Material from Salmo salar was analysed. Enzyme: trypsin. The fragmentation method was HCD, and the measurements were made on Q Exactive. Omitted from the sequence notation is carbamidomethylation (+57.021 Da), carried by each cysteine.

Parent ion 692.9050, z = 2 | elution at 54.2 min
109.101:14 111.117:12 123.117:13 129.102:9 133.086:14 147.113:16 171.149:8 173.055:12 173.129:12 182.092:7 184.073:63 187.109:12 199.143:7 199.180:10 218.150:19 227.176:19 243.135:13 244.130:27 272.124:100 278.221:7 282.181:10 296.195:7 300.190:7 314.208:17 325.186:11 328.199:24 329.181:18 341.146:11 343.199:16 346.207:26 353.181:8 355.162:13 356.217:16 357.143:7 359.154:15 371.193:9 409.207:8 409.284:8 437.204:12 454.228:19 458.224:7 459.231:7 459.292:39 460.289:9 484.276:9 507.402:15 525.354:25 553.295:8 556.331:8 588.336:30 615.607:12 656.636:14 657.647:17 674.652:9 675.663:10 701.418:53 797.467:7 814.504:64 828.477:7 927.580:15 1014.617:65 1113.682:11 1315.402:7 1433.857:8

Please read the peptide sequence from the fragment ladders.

Taking the precursor at m/z 692.9050 with its charge of 2+, we get a neutral mass of 1383.795 Da.

We read the y series from the C-terminus, starting from water plus a proton (19.018):
y1 147.113: +128.095 = K
y2 218.150: +71.037 = A
y3 346.207: +128.057 = Q
y4 459.292: +113.085 = L/I
y5 588.336: +129.044 = E
y6 701.418: +113.082 = L/I
y7 814.504: +113.086 = L/I
y8 927.580: +113.076 = L/I
y9 1014.617: +87.037 = S
y10 1113.682: +99.065 = V
Delta mass, final y ion to intact peptide (MH+): 271.12 = possibly D + R (order not shown)

b ladder from the N-terminus, baseline proton = 1.007:
b2 173.055: +172.048 = possibly D + G (order not shown)
b3 272.124: +99.069 = V
b4 371.193: +99.069 = V
b5 458.224: +87.031 = S
b ion 797.467: +339.243 = unidentified residues

These singly charged ions give only part of the sequence: [gap 172.048]VVSLLLELQAK. Any L could be I.

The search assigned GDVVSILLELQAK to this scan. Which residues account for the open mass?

172.048 Da is GD, whose residues add up to 172.048.
Calculated mass 1383.797 Da; observed 1383.795 Da.

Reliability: high, 99%
Peak identities: 129.102 -> y(1)-H2O, 147.113 -> y(1), 171.149 -> int VV-CO, 173.055 -> b(2), 187.109 -> int VS, 199.143 -> int VV, 199.180 -> int IL-CO, 218.150 -> y(2), 227.176 -> int IL, 243.135 -> int LE, 244.130 -> a(3), 272.124 -> b(3), 282.181 -> int VSI-H2O, 296.195 -> int SIL-H2O, 300.190 -> int VSI, 314.208 -> int SIL, 328.199 -> y(3)-H2O, 329.181 -> y(3)-NH3, 343.199 -> a(4), 346.207 -> y(3), 353.181 -> b(4)-H2O, 356.217 -> int LLE, 371.193 -> b(4), 458.224 -> b(5), 459.292 -> y(4), 484.276 -> int LELQ, 553.295 -> b(6)-H2O, 588.336 -> y(5), 701.418 -> y(6), 797.467 -> b(8), 814.504 -> y(7), 927.580 -> y(8), 1014.617 -> y(9), 1113.682 -> y(10)